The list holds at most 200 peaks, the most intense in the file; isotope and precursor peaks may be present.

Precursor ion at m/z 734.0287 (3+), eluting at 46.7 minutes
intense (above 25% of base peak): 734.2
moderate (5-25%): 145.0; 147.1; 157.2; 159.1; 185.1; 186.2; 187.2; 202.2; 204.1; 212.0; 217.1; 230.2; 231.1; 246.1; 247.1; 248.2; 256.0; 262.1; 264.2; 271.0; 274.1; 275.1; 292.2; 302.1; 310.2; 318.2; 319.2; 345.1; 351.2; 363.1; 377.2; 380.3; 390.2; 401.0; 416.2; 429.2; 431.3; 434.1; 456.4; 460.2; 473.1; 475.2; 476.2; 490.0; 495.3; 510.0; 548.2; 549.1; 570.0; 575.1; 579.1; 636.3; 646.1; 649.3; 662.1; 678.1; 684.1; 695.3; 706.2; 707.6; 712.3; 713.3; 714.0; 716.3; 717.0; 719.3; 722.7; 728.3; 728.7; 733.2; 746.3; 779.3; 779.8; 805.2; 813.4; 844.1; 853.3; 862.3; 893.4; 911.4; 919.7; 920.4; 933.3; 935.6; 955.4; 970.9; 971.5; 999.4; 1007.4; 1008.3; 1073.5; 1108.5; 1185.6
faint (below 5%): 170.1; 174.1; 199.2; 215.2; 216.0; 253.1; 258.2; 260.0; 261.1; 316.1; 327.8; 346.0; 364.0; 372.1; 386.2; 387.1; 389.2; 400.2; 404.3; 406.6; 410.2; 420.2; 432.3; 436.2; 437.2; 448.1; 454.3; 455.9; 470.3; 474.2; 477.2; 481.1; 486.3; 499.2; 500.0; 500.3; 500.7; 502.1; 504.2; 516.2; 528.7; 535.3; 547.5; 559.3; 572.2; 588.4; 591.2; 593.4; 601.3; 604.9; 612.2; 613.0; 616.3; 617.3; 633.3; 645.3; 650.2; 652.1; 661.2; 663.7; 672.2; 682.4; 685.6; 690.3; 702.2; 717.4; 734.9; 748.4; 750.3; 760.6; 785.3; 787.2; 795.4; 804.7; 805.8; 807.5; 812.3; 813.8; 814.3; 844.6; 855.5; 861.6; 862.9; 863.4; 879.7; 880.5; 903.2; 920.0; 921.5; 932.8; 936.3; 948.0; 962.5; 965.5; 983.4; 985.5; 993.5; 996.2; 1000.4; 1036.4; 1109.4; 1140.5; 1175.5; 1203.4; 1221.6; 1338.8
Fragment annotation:
| m/z | ion |
|---|---|
| 147.1 | y1+ |
| 157.2 | a2+ |
| 187.2 | b4++ or y2-NH3+ |
| 476.2 | y5+ |
| 1007.4 | y12+ |
| 728.3 | precursor-H2O+++ |
| 893.4 | y10+ |
| 662.1 | y7+ |
| 1108.5 | y13+ |
| 185.1 | b2+ |
| 719.3 | y8+ |
| 204.1 | y2+ |
| 504.2 | y12++ |
| 880.5 | b9+ |
| 591.2 | y6+ |
| 1221.6 | y14+ |
| 1109.4 | y13+ 13C |
| 862.9 | b19++ |
Peptide call: AITSTSTAFVLTGGSSGADGSQGK
Match confidence: very likely
Share of listed intensity explained: 11% | Backbone bonds with an ion: 12 of 23 | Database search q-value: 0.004 | Organism: Mus musculus | Neutral mass: 2199.064 Da

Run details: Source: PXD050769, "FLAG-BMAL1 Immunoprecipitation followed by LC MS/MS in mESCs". Taxonomy: Mus musculus. Sample details: strain: JM8 embryonic stem cells; material: nuclear extract; treatment: anti-FLAG immunoprecipitation; extract: anti-FLAG pull-down, on-bead tryptic digest. The sample was digested using trypsin. Precursors were fragmented using HCD; instrument: LTQ Orbitrap. Low-resolution MS/MS; allow 0.5 m/z on fragment masses.